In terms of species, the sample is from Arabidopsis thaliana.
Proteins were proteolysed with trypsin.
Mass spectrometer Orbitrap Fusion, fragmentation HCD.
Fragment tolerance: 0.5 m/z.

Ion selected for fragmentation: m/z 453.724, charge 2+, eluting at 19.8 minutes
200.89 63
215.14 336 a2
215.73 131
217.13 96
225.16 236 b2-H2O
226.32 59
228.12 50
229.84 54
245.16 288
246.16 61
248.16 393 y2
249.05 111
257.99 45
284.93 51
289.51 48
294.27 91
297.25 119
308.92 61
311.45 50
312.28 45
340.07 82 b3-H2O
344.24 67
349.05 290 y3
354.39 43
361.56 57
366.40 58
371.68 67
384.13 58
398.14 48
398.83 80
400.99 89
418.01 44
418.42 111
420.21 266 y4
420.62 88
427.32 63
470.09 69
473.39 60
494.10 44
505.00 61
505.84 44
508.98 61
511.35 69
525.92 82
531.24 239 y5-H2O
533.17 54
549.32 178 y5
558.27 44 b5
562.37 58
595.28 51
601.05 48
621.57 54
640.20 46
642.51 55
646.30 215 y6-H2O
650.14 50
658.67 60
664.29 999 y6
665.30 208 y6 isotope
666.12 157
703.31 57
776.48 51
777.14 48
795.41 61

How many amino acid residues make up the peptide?
8 residues long.

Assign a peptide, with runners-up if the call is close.
EIDEATTK
Match confidence: 99%